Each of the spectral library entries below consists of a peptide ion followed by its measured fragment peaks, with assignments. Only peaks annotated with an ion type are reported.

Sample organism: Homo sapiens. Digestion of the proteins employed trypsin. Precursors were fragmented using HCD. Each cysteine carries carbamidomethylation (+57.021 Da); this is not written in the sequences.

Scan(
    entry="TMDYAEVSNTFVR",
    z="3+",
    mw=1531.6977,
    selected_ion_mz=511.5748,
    data=[(120.081, 0.09, "imm. F"), (136.076, 0.16, "imm. Y"), (173.092, 0.05, "int(AE-CO)"), (175.119, 0.27, "y1"), (187.108, 0.05, "int(VS)"), (201.088, 0.17, "int(AE)"), (202.082, 0.09, "int(SN)"), (205.101, 0.49, "a2"), (207.113, 0.06, "int(YA-CO)"), (233.096, 0.18, "b2"), (235.109, 0.09, "int(YA)"), (247.075, 0.06, "int(MD)"), (251.103, 0.37, "int(DY-CO)"), (274.188, 0.21, "y2"), (279.098, 0.27, "int(DY)"), (303.130, 0.06, "int(SNT)"), (310.167, 0.06, "y5-NH3 2+"), (348.124, 0.34, "b3"), (350.135, 0.20, "int(DYA)"), (353.680, 0.05, "y6-NH3 2+"), (364.151, 0.11, "int(YAE)"), (410.139, 0.06, "int(MDY)"), (421.257, 0.47, "y3"), (479.178, 0.12, "int(DYAE)"), (522.305, 0.47, "y4"), (564.212, 0.10, "b5-H2O"), (582.225, 0.13, "b5"), (618.338, 0.13, "y5-H2O"), (619.326, 0.16, "y5-NH3"), (636.349, 0.59, "y5"), (693.258, 0.18, "b6-H2O"), (705.368, 0.30, "y6-H2O"), (706.357, 0.49, "y6-NH3"), (711.268, 0.15, "b6"), (723.380, 1.00, "y6"), (804.437, 0.13, "y7-H2O"), (805.423, 0.15, "y7-NH3"), (822.450, 0.20, "y7"), (933.483, 0.08, "y8-H2O"), (934.473, 0.10, "y8-NH3"), (951.485, 0.06, "y8"), (1004.513, 0.07, "y9-H2O"), (1022.529, 0.07, "y9")]
)
Posterior probability: 0.99

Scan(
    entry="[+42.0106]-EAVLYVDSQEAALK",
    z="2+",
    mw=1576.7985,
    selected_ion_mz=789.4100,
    data=[(129.103, 0.18, "y1-H2O"), (130.086, 0.06, "y1-NH3"), (136.076, 0.16, "imm. Y"), (143.118, 0.03, "int(AV-CO)"), (147.113, 0.09, "y1"), (171.113, 0.06, "int(AV)"), (201.087, 0.05, "int(EA)"), (213.161, 0.03, "int(VL)"), (225.087, 0.07, "b2-H2O"), (243.098, 1.00, "b2"), (260.198, 0.08, "y2"), (284.198, 0.05, "int(AVL)"), (324.158, 0.07, "b3-H2O"), (331.235, 0.07, "y3"), (342.167, 0.03, "b3"), (402.271, 0.07, "y4"), (437.239, 0.06, "b4-H2O"), (531.306, 0.05, "y5"), (746.406, 0.18, "y7"), (780.401, 0.15, "precursor-H2O 2+"), (832.419, 0.13, "b7"), (861.431, 0.20, "y8"), (960.507, 0.25, "y9"), (1123.558, 0.34, "y10"), (1236.660, 0.07, "y11"), (1318.633, 0.07, "b12"), (1335.706, 0.36, "y12"), (1406.763, 0.30, "y13")]
)
Posterior probability: 0.99

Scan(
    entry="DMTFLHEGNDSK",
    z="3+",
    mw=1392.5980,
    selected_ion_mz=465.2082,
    data=[(102.055, 0.20, "imm. E"), (104.054, 0.41, "imm. M"), (110.072, 0.44, "imm. H"), (120.081, 0.46, "imm. F"), (129.103, 0.64, "y1-H2O"), (130.087, 0.32, "y1-NH3"), (147.113, 0.58, "y1"), (216.135, 0.07, "y2-H2O"), (219.080, 1.00, "a2"), (234.146, 0.81, "y2"), (247.074, 0.07, "b2"), (393.673, 0.46, "y7 2+"), (450.216, 0.28, "y8 2+"), (520.238, 0.23, "y5"), (523.748, 0.18, "y9 2+"), (565.265, 0.07, "y10-H2O 2+"), (574.276, 0.49, "y10 2+"), (649.282, 0.39, "y6"), (786.343, 0.37, "y7"), (899.413, 0.13, "y8")]
)
Posterior probability: 0.99

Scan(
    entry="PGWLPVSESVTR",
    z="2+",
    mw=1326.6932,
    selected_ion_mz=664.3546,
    data=[(127.087, 0.02, "a2"), (155.082, 0.09, "b2"), (159.092, 0.36, "imm. W"), (169.134, 0.02, "int(PV-CO)"), (175.119, 0.04, "y1"), (197.128, 0.01, "int(PV)"), (244.108, 0.04, "int(GW)"), (259.140, 0.01, "y2-NH3"), (276.166, 0.01, "y2"), (313.166, 0.04, "a3"), (341.160, 0.52, "b3"), (357.192, 0.02, "int(GWL)"), (413.202, 0.01, "int(PVSE)"), (426.249, 0.10, "a4"), (437.734, 0.03, "y8 2+"), (454.244, 0.11, "b4"), (462.266, 0.05, "y4"), (500.234, 0.01, "int(PVSES)"), (591.309, 0.01, "y5"), (678.341, 0.07, "y6"), (777.409, 0.05, "y7"), (856.451, 0.04, "y8-H2O"), (857.437, 0.03, "y8-NH3"), (874.462, 1.00, "y8"), (987.546, 0.12, "y9"), (1173.626, 0.03, "y10"), (1230.646, 0.07, "y11")]
)
Posterior probability: 0.99

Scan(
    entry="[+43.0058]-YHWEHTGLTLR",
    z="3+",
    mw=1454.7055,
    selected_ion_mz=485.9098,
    data=[(110.072, 1.00, "imm. H"), (136.076, 0.35, "imm. Y"), (158.092, 0.02, "y1-NH3"), (159.092, 0.09, "imm. W"), (175.120, 0.16, "y1"), (179.082, 0.23, "a1"), (288.204, 0.02, "y2"), (296.153, 0.03, "int(HW-CO)"), (316.133, 0.03, "int(WE)"), (324.144, 0.09, "int(HW)"), (330.707, 0.02, "y6 2+"), (344.136, 0.15, "b2"), (389.251, 0.14, "y3"), (390.231, 0.17, "y7-H2O 2+"), (398.660, 0.04, "b5 2+"), (399.235, 0.09, "y7 2+"), (417.221, 0.18, "y10 3+"), (435.178, 0.03, "int(HWE-H2O)"), (453.190, 0.07, "int(HWE)"), (454.751, 0.09, "y8-H2O 2+"), (479.904, 0.07, "precursor-H2O 3+"), (502.338, 0.15, "y4"), (547.790, 0.15, "y9-H2O 2+"), (548.286, 0.16, "y9-NH3 2+"), (556.798, 0.18, "y9 2+"), (559.357, 0.52, "y5"), (625.334, 0.12, "y10 2+"), (659.260, 0.09, "b4"), (660.406, 0.33, "y6"), (780.441, 0.02, "y7-NH3"), (797.466, 0.14, "y7"), (926.500, 0.09, "y8")]
)
Posterior probability: 0.99